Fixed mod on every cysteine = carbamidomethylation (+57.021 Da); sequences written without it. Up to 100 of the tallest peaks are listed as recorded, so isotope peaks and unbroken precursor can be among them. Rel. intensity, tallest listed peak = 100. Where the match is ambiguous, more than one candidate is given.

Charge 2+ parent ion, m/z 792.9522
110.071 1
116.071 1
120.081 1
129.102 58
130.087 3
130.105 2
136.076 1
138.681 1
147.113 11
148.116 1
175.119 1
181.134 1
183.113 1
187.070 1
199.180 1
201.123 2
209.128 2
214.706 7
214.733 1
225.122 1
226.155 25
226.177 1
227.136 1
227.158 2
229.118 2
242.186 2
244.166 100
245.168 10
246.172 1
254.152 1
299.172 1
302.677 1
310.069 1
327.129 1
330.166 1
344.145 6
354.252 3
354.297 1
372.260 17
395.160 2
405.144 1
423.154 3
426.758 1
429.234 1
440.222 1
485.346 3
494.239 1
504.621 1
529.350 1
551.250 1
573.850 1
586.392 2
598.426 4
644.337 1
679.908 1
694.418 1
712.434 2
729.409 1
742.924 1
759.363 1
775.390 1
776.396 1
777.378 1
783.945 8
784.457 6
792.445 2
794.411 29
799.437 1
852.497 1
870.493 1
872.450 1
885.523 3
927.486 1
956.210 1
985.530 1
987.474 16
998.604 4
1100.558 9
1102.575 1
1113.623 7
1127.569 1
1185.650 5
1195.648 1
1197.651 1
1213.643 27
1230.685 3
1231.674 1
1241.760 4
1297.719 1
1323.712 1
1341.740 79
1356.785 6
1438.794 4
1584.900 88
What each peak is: y1 +K 147.11; y2 +P 244.17; y3 +K 372.26; y4 +L 485.35; y5 +L 598.43; y11 1241.76; y12 +D 1356.79; b2 +LD 229.12; b3 +D 344.15; b8 872.45; b9 +D 987.47; b9++ 494.24; b10 +L 1100.56; b11 +L 1213.64; b12 +K 1341.74; b13 +P 1438.79; y1-H2O 129.10; y1-NH3 130.09; y2-H2O 226.16; y2-NH3 227.14; y3-H2O 354.25; a2 201.12; a11 1185.65; parent-H2O++ 783.95; parent 1584.90; int(LK) 242.19; int(DIT) 330.17; y1-H2O iso1 130.11; y1 iso1 148.12; y2-H2O iso1 227.16; y2 iso1 245.17; y2 iso2 246.17
Candidate: LDDITGRTDLLKPK - very high
Formula: C69H121N19O23
Backbone bonds with an ion: 8 of 13
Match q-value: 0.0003

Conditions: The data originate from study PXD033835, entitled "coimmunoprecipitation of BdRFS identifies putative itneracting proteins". The analysed material came from Brachypodium distachyon. Experimental condition: material: leaf; health: healthy; extract: co-immunoprecipitation eluate, in-gel trypsin digest. Proteolytic enzyme: trypsin. MS used: Q Exactive HF. The software merged each recognised isotope cluster into one peak at charge 1.